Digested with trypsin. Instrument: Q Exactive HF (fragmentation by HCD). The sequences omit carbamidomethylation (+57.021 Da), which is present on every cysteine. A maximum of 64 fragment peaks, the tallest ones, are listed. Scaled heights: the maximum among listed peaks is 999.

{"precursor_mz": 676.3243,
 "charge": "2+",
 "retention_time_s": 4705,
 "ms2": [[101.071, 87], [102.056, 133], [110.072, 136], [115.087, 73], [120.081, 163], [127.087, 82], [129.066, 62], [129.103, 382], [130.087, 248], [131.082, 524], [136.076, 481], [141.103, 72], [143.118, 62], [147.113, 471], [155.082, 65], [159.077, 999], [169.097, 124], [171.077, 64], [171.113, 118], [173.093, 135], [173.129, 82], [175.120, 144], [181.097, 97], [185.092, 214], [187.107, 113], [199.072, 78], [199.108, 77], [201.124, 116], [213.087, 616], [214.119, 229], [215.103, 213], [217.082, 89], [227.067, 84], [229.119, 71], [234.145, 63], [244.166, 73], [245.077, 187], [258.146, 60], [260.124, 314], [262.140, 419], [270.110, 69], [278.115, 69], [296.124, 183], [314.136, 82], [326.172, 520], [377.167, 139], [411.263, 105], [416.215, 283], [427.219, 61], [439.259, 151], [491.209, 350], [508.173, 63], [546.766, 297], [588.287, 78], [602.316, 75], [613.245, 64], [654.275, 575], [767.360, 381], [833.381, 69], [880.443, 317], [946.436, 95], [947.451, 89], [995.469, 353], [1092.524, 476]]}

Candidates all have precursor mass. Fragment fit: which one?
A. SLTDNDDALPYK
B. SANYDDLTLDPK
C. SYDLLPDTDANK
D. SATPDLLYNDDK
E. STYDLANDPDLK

The answer is SATPDLLYNDDK, option D.

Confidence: confident
Peak assignments: {"129.103": "y1-H2O", "130.087": "y1-NH3", "131.082": "a2", "136.076": "Imm-Y", "147.113": "y1", "155.082": "internal AT-H2O", "159.077": "b2", "171.113": "internal TP-CO", "173.093": "internal AT", "181.097": "internal TP-H2O", "185.092": "internal PD-CO", "199.108": "internal TP", "201.124": "internal DL-CO", "213.087": "internal PD", "229.119": "internal DL", "260.124": "b3", "262.140": "y2", "278.115": "internal YN", "296.124": "internal TPD-H2O", "314.136": "internal TPD", "326.172": "internal PDL", "377.167": "y3", "427.219": "internal TPDL", "439.259": "internal PDLL", "491.209": "y4", "546.766": "y9²⁺", "588.287": "y10-H2O²⁺", "602.316": "internal PDLLY", "654.275": "y5", "767.360": "y6", "880.443": "y7", "995.469": "y8", "1092.524": "y9"}